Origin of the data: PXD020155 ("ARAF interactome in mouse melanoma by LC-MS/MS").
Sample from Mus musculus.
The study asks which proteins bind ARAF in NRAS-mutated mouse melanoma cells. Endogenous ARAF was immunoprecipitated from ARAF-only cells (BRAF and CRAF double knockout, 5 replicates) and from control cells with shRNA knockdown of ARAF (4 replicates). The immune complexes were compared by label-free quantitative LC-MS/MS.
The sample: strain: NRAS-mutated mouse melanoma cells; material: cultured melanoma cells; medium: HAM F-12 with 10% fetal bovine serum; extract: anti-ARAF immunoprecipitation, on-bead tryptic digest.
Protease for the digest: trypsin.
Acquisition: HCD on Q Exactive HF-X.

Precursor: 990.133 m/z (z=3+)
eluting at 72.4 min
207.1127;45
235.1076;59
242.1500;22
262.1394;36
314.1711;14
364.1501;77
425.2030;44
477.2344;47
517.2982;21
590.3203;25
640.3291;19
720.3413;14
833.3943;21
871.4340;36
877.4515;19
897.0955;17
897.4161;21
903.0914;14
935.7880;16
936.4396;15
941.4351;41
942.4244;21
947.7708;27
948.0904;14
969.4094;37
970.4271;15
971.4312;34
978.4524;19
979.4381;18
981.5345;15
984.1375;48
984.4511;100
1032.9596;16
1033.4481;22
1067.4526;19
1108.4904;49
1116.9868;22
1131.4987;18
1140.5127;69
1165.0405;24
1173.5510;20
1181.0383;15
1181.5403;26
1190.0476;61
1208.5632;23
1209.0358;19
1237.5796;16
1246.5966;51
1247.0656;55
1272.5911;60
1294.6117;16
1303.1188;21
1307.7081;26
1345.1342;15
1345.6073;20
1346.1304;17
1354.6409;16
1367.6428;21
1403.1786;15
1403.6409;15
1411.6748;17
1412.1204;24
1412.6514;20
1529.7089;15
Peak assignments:
a(2)	207.1127
b(2)	235.1076
y(2)	262.1394
AEL internal	314.1711
b(3)	364.1501
y(3)	425.2030
b(4)	477.2344
b(5)	590.3203
y(5)	640.3291
p-H2O^3+	984.1375
p-NH3^3+	984.4511
y(17)^2+	1032.9596
y(19)-H2O^2+	1131.4987
y(19)^2+	1140.5127
y(20)-H2O^2+	1181.0383
y(20)-NH3^2+	1181.5403
y(20)^2+	1190.0476
y(21)-H2O^2+	1237.5796
y(21)^2+	1246.5966
b(22)^2+	1272.5911
y(22)-NH3^2+	1294.6117
y(22)^2+	1303.1188
b(23)-H2O^2+	1345.1342
b(23)-NH3^2+	1345.6073
y(23)^2+	1367.6428
y(24)^2+	1403.1786
Peptide: YAELLVSQGVVNQPEYEEEISKYDK and a potassium ion in place of a proton (+37.956 Da), position not fixed by the fragments
Confidence: possible
Other possibilities: none in contention
Neutral mass: 2967.377 Da